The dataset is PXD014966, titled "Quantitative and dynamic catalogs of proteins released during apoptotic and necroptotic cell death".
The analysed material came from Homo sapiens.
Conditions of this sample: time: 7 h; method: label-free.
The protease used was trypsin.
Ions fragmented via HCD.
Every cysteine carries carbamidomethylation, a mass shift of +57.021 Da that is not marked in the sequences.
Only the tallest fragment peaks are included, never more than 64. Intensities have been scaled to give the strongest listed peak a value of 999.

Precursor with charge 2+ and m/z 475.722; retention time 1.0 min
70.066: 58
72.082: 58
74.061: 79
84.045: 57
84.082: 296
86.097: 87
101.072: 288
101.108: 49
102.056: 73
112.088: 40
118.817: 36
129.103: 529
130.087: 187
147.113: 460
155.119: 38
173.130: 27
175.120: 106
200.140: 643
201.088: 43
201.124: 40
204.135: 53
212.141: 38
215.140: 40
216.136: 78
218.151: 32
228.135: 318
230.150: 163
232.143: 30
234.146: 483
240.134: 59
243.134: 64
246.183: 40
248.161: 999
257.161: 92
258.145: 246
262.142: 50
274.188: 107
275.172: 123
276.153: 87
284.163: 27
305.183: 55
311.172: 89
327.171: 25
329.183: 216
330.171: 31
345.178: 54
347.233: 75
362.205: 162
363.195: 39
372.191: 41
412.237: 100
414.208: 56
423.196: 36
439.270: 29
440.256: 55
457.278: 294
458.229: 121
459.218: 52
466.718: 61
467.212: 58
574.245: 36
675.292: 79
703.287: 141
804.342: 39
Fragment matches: E-H2O immonium (84.045), K-NH3 immonium (84.082), a1 (101.108), E immonium (102.056), y1-H2O (129.103), y1-NH3 (130.087), y1 (147.113), a2 (230.150), b2-H2O (240.134), b2 (258.145), y2 (276.153), y3-H2O (345.178), b3 (372.191), b4 (459.218), precursor-H2O++ (466.718), precursor-NH3++ (467.212), b6 (675.292), b7 (804.342)
Best hit: KENSESEK
Certainty: medium